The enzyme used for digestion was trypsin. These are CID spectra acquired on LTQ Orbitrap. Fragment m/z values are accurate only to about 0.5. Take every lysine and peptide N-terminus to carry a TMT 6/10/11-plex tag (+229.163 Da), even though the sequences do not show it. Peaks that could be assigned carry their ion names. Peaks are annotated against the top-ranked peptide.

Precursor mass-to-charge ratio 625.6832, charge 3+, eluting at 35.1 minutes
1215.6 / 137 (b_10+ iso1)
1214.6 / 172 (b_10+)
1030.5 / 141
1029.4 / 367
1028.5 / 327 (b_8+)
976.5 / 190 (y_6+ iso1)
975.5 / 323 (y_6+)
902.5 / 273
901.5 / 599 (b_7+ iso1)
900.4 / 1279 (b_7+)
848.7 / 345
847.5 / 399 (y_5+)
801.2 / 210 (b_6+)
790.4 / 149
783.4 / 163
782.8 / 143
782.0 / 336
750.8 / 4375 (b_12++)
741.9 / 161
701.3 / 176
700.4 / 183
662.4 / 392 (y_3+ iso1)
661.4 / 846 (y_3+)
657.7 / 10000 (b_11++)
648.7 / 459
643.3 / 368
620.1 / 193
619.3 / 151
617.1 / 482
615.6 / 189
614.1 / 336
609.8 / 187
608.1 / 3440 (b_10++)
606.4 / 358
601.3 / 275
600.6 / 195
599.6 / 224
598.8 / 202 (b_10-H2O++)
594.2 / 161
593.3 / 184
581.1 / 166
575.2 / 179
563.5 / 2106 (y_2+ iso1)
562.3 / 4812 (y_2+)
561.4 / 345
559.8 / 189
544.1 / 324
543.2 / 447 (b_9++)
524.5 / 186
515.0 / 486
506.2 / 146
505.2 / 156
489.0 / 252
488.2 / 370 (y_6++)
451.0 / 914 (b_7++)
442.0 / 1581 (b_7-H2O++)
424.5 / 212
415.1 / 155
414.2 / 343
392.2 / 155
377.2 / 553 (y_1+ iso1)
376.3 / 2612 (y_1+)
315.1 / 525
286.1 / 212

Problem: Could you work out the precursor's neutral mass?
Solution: 1874.028 Da, from (m/z − 1.00728) × 3.

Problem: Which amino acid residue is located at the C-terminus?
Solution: Residue: lysine (K).

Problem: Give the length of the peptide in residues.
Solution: It contains 13 residues.

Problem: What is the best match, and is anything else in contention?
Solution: VADGQTVQGEVWK
Est. probability: 0.99